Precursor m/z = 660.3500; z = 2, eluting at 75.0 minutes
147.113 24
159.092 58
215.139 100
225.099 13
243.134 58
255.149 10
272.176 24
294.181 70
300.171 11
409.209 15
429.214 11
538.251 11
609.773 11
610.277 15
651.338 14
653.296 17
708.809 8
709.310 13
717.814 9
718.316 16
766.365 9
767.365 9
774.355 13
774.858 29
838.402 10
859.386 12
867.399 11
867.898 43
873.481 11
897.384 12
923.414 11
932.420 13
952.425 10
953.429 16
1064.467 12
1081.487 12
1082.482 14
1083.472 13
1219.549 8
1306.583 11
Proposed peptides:
- EFAVNGSDLLVR | 60%
Assignments:
y_8	873.481
b_4-H2O	429.214
parent-H2O 2+	651.338
Likely co-fragmented peptide: IEWLESHQDADIEDFK (3+), giving y_1 147.113, b_2 243.134, y_2 294.181, y_3 409.209, y_4 538.251, y_6 766.365, y_8 952.425

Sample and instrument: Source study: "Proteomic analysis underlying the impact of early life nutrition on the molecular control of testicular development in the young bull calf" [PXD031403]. Material from Bos taurus was analysed. The sample: material: testes parenchyma. The sample was digested using trypsin. The instrument in this experiment was Q Exactive; ions were fragmented by HCD.